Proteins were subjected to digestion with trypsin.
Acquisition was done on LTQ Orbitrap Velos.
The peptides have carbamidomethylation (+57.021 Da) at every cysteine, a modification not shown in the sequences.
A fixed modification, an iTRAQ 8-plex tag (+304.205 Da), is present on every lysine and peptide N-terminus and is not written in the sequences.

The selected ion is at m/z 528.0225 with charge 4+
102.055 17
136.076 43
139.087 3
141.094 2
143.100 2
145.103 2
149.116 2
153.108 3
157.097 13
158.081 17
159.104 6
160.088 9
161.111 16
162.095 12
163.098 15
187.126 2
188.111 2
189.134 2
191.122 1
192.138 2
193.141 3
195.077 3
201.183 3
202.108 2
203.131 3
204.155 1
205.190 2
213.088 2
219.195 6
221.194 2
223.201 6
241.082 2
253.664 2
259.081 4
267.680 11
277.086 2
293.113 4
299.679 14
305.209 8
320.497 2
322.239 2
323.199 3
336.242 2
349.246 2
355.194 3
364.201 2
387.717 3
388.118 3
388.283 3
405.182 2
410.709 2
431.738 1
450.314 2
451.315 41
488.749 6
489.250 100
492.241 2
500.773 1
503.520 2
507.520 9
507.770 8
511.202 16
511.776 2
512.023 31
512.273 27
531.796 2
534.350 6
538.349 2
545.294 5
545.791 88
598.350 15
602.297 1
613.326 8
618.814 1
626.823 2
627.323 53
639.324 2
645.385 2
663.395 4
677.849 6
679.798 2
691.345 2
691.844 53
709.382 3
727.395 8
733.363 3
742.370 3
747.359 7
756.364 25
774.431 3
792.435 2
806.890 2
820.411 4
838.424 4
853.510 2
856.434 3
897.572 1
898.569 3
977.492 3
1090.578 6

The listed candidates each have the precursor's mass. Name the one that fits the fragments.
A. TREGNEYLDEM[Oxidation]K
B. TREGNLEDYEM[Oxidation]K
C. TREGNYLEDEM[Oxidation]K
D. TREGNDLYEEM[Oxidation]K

Answer: D

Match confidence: 99%
Identified fragments: 102.06 is immonium E, 136.08 is immonium Y, 267.68 is y2-CH4SO(2+), 277.09 is internal-EM[Oxidation], 293.11 is internal-YE, 299.68 is y2(2+), 305.21 is intact tag, 355.19 is y3-H2O(2+), 364.20 is y3(2+), 431.74 is b5(2+), 451.32 is y1, 489.25 is b6(2+), 512.02 is parent-CH4SO(4+), 512.27 is parent-CH4SO(4+) M+1, 534.35 is y2-CH4SO, 545.79 is b7(2+), 598.35 is y2, 618.81 is b8-NH3(2+), 627.32 is b8(2+), 663.40 is y3-CH4SO, 691.84 is b9(2+), 709.38 is y3-H2O, 727.40 is y3, 747.36 is b10-H2O(2+), 756.36 is b10(2+), 792.44 is y4-CH4SO, 838.42 is y4-H2O, 856.43 is y4, 977.49 is b6, 1090.58 is b7